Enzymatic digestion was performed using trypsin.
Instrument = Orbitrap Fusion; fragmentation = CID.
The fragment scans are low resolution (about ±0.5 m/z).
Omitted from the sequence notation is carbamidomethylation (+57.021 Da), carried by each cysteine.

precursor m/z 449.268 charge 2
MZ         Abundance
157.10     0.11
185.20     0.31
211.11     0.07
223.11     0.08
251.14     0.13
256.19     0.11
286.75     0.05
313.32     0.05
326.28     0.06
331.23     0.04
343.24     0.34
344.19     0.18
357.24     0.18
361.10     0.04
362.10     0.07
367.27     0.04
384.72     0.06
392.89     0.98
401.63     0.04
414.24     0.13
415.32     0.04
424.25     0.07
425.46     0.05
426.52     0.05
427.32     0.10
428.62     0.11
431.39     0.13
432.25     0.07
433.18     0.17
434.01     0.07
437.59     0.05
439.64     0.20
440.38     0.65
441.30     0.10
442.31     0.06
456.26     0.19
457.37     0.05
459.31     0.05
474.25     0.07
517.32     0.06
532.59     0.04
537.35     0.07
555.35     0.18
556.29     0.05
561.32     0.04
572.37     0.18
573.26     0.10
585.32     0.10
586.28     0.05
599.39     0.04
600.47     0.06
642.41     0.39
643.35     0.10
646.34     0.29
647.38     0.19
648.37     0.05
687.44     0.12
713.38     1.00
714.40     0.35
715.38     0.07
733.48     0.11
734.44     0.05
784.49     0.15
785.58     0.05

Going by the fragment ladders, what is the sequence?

The precursor sits at m/z 449.268 with charge 2+, so the neutral mass is 896.521 Da.

y ladder (C-terminus first), start = water + proton (19.018):
y? 343.24: +324.22 = an unresolved gap
y? 456.26: +113.02 = L/I
y? 585.32: +129.06 = E
y? 642.41: +57.09 = G
y? 713.38: +70.97 = A
y? 784.49: +71.11 = A
Mass difference, last y ion to MH+: 113.04 = L/I

For the b series, read from the N-terminus and start from a proton (1.007):
b2 185.20: +184.19 = a gap consistent with A + L/I, or P + S
b3 256.19: +70.99 = A
b? 555.35: +299.16 = a gap consistent with L/I + W
Last b ion to MH+ minus water: 324.17 = an unresolved gap

What the steps support is LAAGEL[324.22 Da]; they leave the rest open. I and L are not distinguished.

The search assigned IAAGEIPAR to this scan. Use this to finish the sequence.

PAR accounts for the 324.22 gap (calc. 324.191).
The peptide's calculated mass is 896.508 Da.

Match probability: 99%
Fragment assignments: [(343.24, "y3"), (456.26, "y4"), (585.32, "y5"), (642.41, "y6"), (713.38, "y7"), (357.24, "y7^2"), (784.49, "y8"), (392.89, "y8^2"), (185.20, "b2"), (256.19, "b3"), (555.35, "b6"), (326.28, "y3-17"), (424.25, "b5-18"), (537.35, "b6-18"), (414.24, "a5"), (157.10, "y1-18 or a2"), (440.38, "parent-18^2"), (457.37, "y4 isotope"), (556.29, "b6 isotope"), (586.28, "y5 isotope"), (643.35, "y6 isotope"), (714.40, "y7 isotope"), (785.58, "y8 isotope")]